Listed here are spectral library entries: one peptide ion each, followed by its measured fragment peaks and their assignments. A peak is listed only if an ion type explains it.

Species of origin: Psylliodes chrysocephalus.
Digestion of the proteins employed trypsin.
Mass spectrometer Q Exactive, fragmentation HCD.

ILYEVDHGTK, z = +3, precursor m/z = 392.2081
mz=84.045 int=0.06 [imm(E-H2O)]
mz=84.081 int=0.11 [imm(K-NH3)]
mz=86.097 int=1.00 [imm(L/I)]
mz=102.055 int=0.01 [imm(E)]
mz=110.071 int=0.04 [imm(H)]
mz=129.102 int=0.13 [y1-H2O]
mz=130.086 int=0.05 [y1-NH3]
mz=136.076 int=0.79 [imm(Y)]
mz=147.113 int=0.10 [y1]
mz=199.180 int=0.34 [a2]
mz=227.176 int=0.07 [b2]
mz=249.160 int=0.29 [internal LY-CO]
mz=265.118 int=0.22 [internal YE-CO]
mz=277.155 int=0.07 [internal LY]
mz=293.113 int=0.16 [internal YE]
mz=305.181 int=0.09 [y3]
mz=328.672 int=0.03 [y6(2+)]
mz=384.188 int=0.08 [y7-H2O(2+)]
mz=424.228 int=0.01 [y4-H2O]
mz=442.242 int=0.13 [y4]
mz=466.212 int=0.02 [y8-NH3(2+)]
mz=474.724 int=0.18 [y8(2+)]
mz=531.261 int=0.05 [y9(2+)]
mz=539.249 int=0.01 [y5-H2O]
mz=557.270 int=0.07 [y5]
mz=638.322 int=0.04 [y6-H2O]
mz=656.335 int=0.22 [y6]
mz=767.368 int=0.07 [y7-H2O]
mz=785.379 int=0.22 [y7]
mz=948.435 int=0.04 [y8]
Estimated confidence: almost certain, 99%

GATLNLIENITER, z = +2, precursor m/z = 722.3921
mz=101.071 int=0.10 [a2]
mz=129.066 int=0.10 [b2]
mz=175.119 int=0.39 [y1]
mz=212.103 int=0.39 [b3-H2O]
mz=230.114 int=0.52 [b3]
mz=304.162 int=0.04 [y2]
mz=311.171 int=0.04 [internal TLN-H2O]
mz=325.186 int=0.17 [b4-H2O]
mz=329.181 int=0.09 [internal TLN]
mz=341.219 int=0.10 [internal LNL]
mz=343.200 int=0.11 [b4]
mz=405.209 int=0.22 [y3]
mz=439.229 int=0.08 [b5-H2O]
mz=440.212 int=0.25 [b5-NH3]
mz=552.309 int=0.16 [b6-H2O]
mz=553.299 int=0.12 [b6-NH3]
mz=570.324 int=0.10 [b6]
mz=632.332 int=0.28 [y5]
mz=761.379 int=0.84 [y6]
mz=874.464 int=1.00 [y7]
mz=987.546 int=0.50 [y8]
mz=1101.591 int=0.75 [y9]
Estimated confidence: almost certain, 99%

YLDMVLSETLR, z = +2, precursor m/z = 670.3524
mz=102.055 int=0.04 [imm(E)]
mz=104.053 int=0.07 [imm(M)]
mz=136.076 int=1.00 [imm(Y)]
mz=173.129 int=0.04 [internal LS-CO]
mz=175.119 int=0.12 [y1]
mz=201.124 int=0.08 [internal LS]
mz=215.139 int=0.03 [internal TL]
mz=219.080 int=0.02 [internal DM-CO]
mz=229.118 int=0.04 [internal LD]
mz=247.074 int=0.06 [internal DM]
mz=249.160 int=0.56 [a2]
mz=277.154 int=0.17 [b2]
mz=288.203 int=0.03 [y2]
mz=360.158 int=0.04 [internal LDM]
mz=389.251 int=0.05 [y3]
mz=392.181 int=0.34 [b3]
mz=459.227 int=0.03 [internal LDMV]
mz=518.288 int=0.04 [y4]
mz=523.219 int=0.03 [b4]
mz=605.325 int=0.21 [y5]
mz=718.409 int=0.43 [y6]
mz=817.480 int=0.22 [y7]
mz=948.521 int=0.14 [y8]
mz=1063.546 int=0.47 [y9]
mz=1176.630 int=0.05 [y10]
Estimated confidence: almost certain, 99%